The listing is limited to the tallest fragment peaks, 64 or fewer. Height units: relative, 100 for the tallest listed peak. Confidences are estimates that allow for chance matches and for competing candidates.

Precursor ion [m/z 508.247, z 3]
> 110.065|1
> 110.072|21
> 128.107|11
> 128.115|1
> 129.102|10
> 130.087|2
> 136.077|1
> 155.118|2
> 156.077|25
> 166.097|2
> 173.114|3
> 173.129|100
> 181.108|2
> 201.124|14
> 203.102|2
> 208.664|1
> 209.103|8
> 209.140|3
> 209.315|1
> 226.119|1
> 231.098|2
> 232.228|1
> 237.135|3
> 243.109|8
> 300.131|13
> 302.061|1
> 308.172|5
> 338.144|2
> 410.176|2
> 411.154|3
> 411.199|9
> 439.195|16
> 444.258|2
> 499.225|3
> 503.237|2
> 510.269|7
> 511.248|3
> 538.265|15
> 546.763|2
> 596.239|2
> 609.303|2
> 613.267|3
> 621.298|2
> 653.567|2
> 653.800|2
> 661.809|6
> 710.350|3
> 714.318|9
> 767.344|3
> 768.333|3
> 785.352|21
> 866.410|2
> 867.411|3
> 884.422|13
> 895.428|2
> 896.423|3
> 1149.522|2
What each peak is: 156.08 is y1 +H, 243.11 is y2 +S, 300.13 is y3 +G, 499.23 is y5 +AQ, 613.27 is y6 +N, 714.32 is y7 +T, 785.35 is y8 +A, 884.42 is y9 +V, 511.25 is y10²⁺ +H, 546.76 is y11²⁺ +A, 661.81 is y13²⁺ +TE, 201.12 is b2 +TV, 410.18 is y4-H2O, 596.24 is y6-NH3, 767.34 is y8-H2O, 768.33 is y8-NH3, 866.41 is y9-H2O, 621.30 is b6-H2O, 173.13 is a2, 181.11 is int. AH-CO, 203.10 is int. TE-CO, 209.10 is int. AH, 209.14 is int. HV-CO, 231.10 is int. TE, 237.14 is int. HV, 308.17 is int. AHV, 338.14 is int. EAH, 439.20 is int. TEAH, 110.07 is Imm-H
Proposed sequence: TVTEAHVATNAQGSH
How sure: confident
Competing matches: none
Mods: none
Calculated monoisotopic mass: 1521.7172 Da
Explained intensity: 76%

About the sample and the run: The specimen is from Homo sapiens. Frag. method: HCD.